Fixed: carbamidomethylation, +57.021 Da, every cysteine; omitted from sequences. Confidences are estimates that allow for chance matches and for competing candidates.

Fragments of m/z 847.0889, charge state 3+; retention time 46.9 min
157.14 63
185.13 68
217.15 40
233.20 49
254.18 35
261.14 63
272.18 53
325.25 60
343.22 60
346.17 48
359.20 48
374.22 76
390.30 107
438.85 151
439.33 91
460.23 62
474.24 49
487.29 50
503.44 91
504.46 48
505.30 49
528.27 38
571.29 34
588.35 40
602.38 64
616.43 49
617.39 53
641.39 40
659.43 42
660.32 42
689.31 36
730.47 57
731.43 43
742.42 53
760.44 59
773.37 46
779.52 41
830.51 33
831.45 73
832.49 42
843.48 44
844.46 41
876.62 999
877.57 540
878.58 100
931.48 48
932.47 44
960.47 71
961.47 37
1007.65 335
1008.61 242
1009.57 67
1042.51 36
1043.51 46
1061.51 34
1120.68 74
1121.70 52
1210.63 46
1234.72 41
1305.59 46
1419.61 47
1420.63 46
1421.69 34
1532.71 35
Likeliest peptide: ALSAMQSAAETDENLMPYIITAAK
Probability: 99%
Modifications: none
Calculated mass: 2538.2346 Da
Bond coverage: 17 of 23
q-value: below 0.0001
Precursor neutral mass: 2538.245 Da
Residues the ladder does not order: A1-L2, S3-A4, D12-E13, T21-K24
Explained peaks: 157.14: a2, 185.13: b2, 254.18: b3-H2O, 325.25: b4-H2O, 343.22: b4, 390.30: y4, 438.85: y8^2+, 474.24: b5, 503.44: y5, 602.38: b6, 616.43: y6, 689.31: b7, 742.42: b8-H2O, 760.44: b8, 779.52: y7, 831.45: b9, 876.62: y8, 877.57: y8 M+1, 960.47: b10, 961.47: b10 M+1, 1007.65: y9, 1008.61: y9 M+1, 1043.51: b11-H2O, 1061.51: b11, 1120.68: y10, 1121.70: y10 M+1, 1305.59: b13, 1419.61: b14, 1420.63: b14 M+1, 1532.71: b15

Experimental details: This one is from Nitrosopumilus maritimus SCM1. The sample: strain: SCM1; material: whole cells; medium: trace metal clean medium with 1 mM ammonia. Proteins were subjected to digestion with trypsin. The peptides were measured on Orbitrap Fusion. The fragment scans are low resolution (about ±0.5 m/z).